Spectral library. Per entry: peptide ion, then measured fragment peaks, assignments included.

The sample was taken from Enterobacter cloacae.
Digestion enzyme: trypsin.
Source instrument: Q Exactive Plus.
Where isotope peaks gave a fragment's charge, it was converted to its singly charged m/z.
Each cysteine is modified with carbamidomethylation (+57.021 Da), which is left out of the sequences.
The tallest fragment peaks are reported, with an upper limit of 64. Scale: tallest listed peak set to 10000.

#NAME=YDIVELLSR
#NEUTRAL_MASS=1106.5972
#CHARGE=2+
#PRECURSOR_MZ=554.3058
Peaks
84.05=443 <Imm-E-H2O>;84.08=242;86.10=9854 <Imm-L/I>;101.07=100;102.06=635 <Imm-E>;104.05=124;110.07=214;112.09=102 <Imm-R-NH3>;
119.05=207;120.08=629;127.09=117;129.10=311;130.07=162;136.08=6987 <Imm-Y>;147.04=111;158.09=213 <y1-NH3>;
159.09=149;175.12=1165 <y1>;185.17=1245 <internal IV-CO>;201.09=106;201.12=470 <internal LS>;207.11=593;213.16=562 <internal IV>;215.14=170 <internal EL-CO>;
229.12=601 <internal DI>;233.09=1434;243.13=322 <internal EL>;244.17=182;245.12=424 <y2-NH3>;251.10=2610 <a2>;262.15=1074 <y2>;266.16=109;
279.10=5698 <b2>;328.19=127 <internal DIV>;342.20=850 <internal IVE>;346.18=352;358.21=407 <y3-NH3>;364.19=314 <a3>;375.24=1377 <y3>;392.18=1785 <b3>;
442.28=114;445.25=193;455.29=171 <internal IVEL>;457.23=111 <internal DIVE>;463.26=118;488.32=3142 <y4>;571.32=133;599.35=843 <y5-H2O>;
617.36=8955 <y5>;629.32=115;698.42=143 <y6-H2O>;699.42=131;716.43=10000 <y6>;829.52=5693 <y7>;927.52=104 <y8-NH3>;944.54=3547 <y8>;
1159.60=165
ID confidence: confident, 99%

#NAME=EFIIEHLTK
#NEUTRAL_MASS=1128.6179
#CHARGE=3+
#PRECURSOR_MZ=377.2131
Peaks
84.05=594 <Imm-E-H2O>;84.08=579 <Imm-K-NH3>;86.10=10000 <Imm-L/I>;101.07=266;102.06=288 <a1>;104.05=127;110.07=419 <Imm-H>;120.08=2688 <Imm-F>;
129.10=753 <y1-H2O>;130.09=528 <y1-NH3>;136.08=447;147.11=830 <y1>;169.13=1331;175.12=471;186.09=242;199.18=1038 <internal II-CO>;
215.10=171;215.14=568 <internal LT>;217.14=583;223.16=141 <internal HL-CO>;227.18=201 <internal II>;231.11=2346;233.16=265;237.12=2546;
243.14=240 <internal IE>;245.13=224;247.08=137;248.16=505 <y2>;249.10=396 <internal EH-H2O>;249.12=361 <a2>;249.66=280 <y4++>;251.15=564 <internal HL>;
265.12=517;267.11=442 <internal EH>;294.18=919;314.18=184 <y5++>;346.14=248;359.07=176;361.25=470 <y3>;362.18=167 <internal IEH-H2O>;
375.24=609;380.19=1234 <internal IEH>;393.25=242;463.23=194;480.30=141 <y4-H2O>;481.24=186 <internal EHLT>;488.32=3267;493.28=203 <internal IIEH>;
498.30=988 <y4>;508.28=1091;594.33=129;609.34=1174 <y5-H2O>;627.35=2080 <y5>;639.32=1283;651.38=387;703.40=331;
740.43=3047 <y6>;854.52=151
ID confidence: confident, 99%

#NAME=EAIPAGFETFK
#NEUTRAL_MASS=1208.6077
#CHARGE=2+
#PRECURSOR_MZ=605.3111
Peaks
84.05=106 <Imm-E-H2O>;84.08=116 <Imm-K-NH3>;86.10=3958 <Imm-L/I>;89.07=336;102.06=156 <a1>;110.07=288;115.09=108;120.08=207 <Imm-F>;
129.10=269 <y1-H2O>;130.09=140 <y1-NH3>;136.08=230;141.10=533 <internal PA-CO>;147.11=408 <y1>;155.08=265;169.10=605 <internal PA>;169.13=107;
173.09=1154 <a2>;175.12=106;183.08=1152 <b2-H2O>;185.17=306;200.10=470;201.09=3979 <b2>;219.12=217;226.12=211 <internal PAG>;
234.15=197;268.17=407;269.13=128;286.14=279;294.18=234 <y2>;296.16=205 <b3-H2O>;314.17=262 <b3>;333.22=113;
343.23=451;345.19=177;373.19=163 <internal PAGF>;395.23=455 <y3>;491.26=118;502.23=453 <internal PAGFE>;505.26=113;524.27=275 <y4>;
564.26=117;585.27=406;603.28=362 <internal PAGFET>;610.39=338;659.33=136;671.34=205 <y5>;722.35=161;724.38=177;
728.36=1750 <y6>;732.34=307;750.34=193;768.35=175;799.40=1642 <y7>;823.46=307;878.44=336 <y8-H2O>;895.54=157;
896.45=10000 <y8>;939.49=169;1003.48=138;1009.55=627
ID confidence: confident, 99%

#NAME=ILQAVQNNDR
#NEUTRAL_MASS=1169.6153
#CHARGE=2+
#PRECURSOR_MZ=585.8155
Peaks
84.05=1337 <Imm-Q-NH3>;84.08=4793;86.10=10000 <Imm-L/I>;101.07=3004 <Imm-Q>;102.06=876;110.07=3065;112.08=1085;120.08=1241;
127.09=4188;129.10=5101;130.09=1028;136.08=5801;147.11=2071;175.12=5563 <y1>;185.17=1722;199.18=2925 <a2>;
200.10=1168;215.14=1301;224.14=2139;227.18=1806 <b2>;235.11=3145;235.15=1357;242.15=1206;252.14=839;
283.15=923;284.12=802;344.67=855;355.24=1018 <b3>;359.24=1829;388.26=2663;415.18=1749;417.22=838;
446.27=900;457.27=1044;470.25=1372;504.25=1973;518.23=1152 <y4>;520.25=1104;547.79=1074;567.29=1146;
617.34=2821;640.28=969;646.29=2861 <y5>;657.33=3631;688.38=4076;708.40=1848;745.36=3039 <y6>;786.39=807;
816.39=4719 <y7>;845.37=836;885.45=1276;886.44=813;926.45=2462 <y8-H2O>;927.44=1636 <y8-NH3>;944.46=3466 <y8>;945.45=1330;
982.51=8503;1041.62=9469;1057.53=936 <y9>;1067.60=4875;1084.63=6900;1110.60=1951;1136.59=5568;1153.61=3493
ID confidence: confident, 99%

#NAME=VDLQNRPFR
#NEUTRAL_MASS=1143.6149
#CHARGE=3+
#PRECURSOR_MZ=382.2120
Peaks
84.05=696 <Imm-Q-NH3>;84.08=766;86.10=10000 <Imm-L/I>;87.06=729 <Imm-N>;88.04=695 <Imm-D>;101.07=448 <Imm-Q>;120.08=328 <Imm-F>;129.10=922;
130.09=271;136.08=1146;147.11=499;155.12=295;167.08=315;169.10=277;175.12=420 <y1>;182.13=768;
183.11=3000;185.09=1970;187.11=258 <a2>;200.14=1086;201.12=773 <internal DL-CO>;204.13=267;210.12=746 <y3++>;211.11=285;
228.13=671;229.12=600 <internal DL>;230.08=453;240.13=338;249.16=437;258.15=1997;276.16=2700;280.13=303;
286.14=253;298.14=270;298.18=1068;314.13=724;323.21=452;324.19=412;341.22=302;342.16=1136;
359.19=324;392.69=202;419.24=329 <y3>;425.20=1235;438.24=1278 <b4-H2O>;456.25=376 <b4>;460.24=602;489.31=542;
552.28=1732 <b5-H2O>;570.29=402 <b5>;573.33=334;602.33=268;602.39=201;670.34=214;672.36=226 <y5-NH3>;687.37=303;
784.39=227;785.37=486;802.40=357;817.45=309 <y6>;930.53=2800 <y7>;1028.54=257 <y8-NH3>;1045.56=4502 <y8>;1089.56=273
ID confidence: confident, 99%

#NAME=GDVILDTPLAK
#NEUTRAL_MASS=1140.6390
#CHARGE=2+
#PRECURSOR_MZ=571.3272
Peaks
84.05=813;84.08=811 <Imm-K-NH3>;86.10=10000 <Imm-L/I>;88.04=1021 <Imm-D>;101.07=466;102.06=1029;110.07=1553;120.08=1613;
127.09=368;129.10=907 <y1-H2O>;130.09=447 <y1-NH3>;133.04=358;136.08=1432;147.11=885 <y1>;157.10=553;159.09=1544;
175.12=976;183.15=1051;185.09=503;185.17=818;199.18=1531;211.14=534;218.15=462 <y2>;219.15=426;
227.18=540;231.11=531;233.09=368;242.15=671;244.13=545 <a3>;250.12=1458;259.11=574;272.12=3418 <b3>;
357.21=479 <a4>;374.13=1041;385.21=649 <b4>;428.29=1803 <y4>;445.17=362;493.22=798;529.34=1337 <y5>;581.30=737;
592.29=495;610.34=367;644.36=1902 <y6>;705.37=546;718.37=1381;742.90=671;743.39=1221;757.45=2766 <y7>;
758.46=856;802.37=1198;855.43=786;865.41=964;870.53=1603 <y8>;894.47=959;912.45=461;991.48=1066;
1009.50=3152;1012.51=886;1038.45=404;1052.63=496;1080.53=1180;1215.65=482;1369.75=437;1598.86=371
ID confidence: confident, 99%